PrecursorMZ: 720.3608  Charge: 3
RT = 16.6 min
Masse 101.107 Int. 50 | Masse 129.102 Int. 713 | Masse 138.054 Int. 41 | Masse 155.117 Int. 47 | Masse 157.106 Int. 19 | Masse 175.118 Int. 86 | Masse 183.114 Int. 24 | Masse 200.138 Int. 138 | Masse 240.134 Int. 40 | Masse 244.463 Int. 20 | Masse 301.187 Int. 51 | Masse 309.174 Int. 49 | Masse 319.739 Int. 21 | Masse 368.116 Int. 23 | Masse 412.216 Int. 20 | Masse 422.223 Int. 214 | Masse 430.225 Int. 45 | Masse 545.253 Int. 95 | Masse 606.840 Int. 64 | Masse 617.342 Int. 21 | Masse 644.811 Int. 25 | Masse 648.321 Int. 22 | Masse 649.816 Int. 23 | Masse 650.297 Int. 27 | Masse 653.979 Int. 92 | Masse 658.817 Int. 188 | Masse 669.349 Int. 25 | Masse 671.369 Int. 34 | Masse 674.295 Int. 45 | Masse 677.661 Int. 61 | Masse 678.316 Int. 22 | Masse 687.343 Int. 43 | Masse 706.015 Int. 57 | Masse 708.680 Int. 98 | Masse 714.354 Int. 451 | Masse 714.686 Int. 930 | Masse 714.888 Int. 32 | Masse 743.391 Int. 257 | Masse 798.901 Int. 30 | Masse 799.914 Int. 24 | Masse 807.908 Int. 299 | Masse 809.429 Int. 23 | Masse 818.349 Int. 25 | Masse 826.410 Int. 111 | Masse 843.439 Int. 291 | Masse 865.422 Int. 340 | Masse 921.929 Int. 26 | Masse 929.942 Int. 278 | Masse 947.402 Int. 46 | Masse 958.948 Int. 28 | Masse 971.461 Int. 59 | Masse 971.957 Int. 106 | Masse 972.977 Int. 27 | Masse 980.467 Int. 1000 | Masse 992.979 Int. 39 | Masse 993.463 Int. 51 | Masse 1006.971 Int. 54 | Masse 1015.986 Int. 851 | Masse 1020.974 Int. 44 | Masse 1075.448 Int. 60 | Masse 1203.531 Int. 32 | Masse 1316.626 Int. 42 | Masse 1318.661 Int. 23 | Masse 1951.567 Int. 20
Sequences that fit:
  KATEDEGSEQKIPEATNRR - 99%
Molecular formula: C87H147N29O35 | Calculated monoisotopic mass: 2158.0614 Da | Species: Homo sapiens | Neutral mass: 2158.061 Da
Assignments: 101.107 [a1], 157.106 [y1-H2O], 175.118 [y1], 183.114 [b2-NH3], 200.138 [b2], 301.187 [b3], 309.174 [y5^2], 412.216 [b4-H2O], 422.223 [y7^2], 430.225 [b4], 545.253 [b5], 606.840 [y10^2], 617.342 [y5], 649.816 [b12-H2O^2], 650.297 [b12-NH3^2], 653.979 [y17^3], 658.817 [b12^2], 671.369 [y11^2], 674.295 [b6], 677.661 [y18^3], 714.354 [precursor-H2O^3], 714.686 [precursor-NH3^3], 743.391 [y13^2], 798.901 [y14-H2O^2], 807.908 [y14^2], 818.349 [b8], 826.410 [y7-NH3], 843.439 [y7], 865.422 [y15^2], 929.942 [y16^2], 971.461 [y17-H2O^2], 971.957 [y17-NH3^2], 980.467 [y17^2], 992.979 [b18^2], 1006.971 [y18-H2O^2], 1015.986 [y18^2], 1075.448 [b10], 1316.626 [b12]

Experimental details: The sample was obtained from Homo sapiens. Proteolytic enzyme: trypsin. Dissociation method: HCD.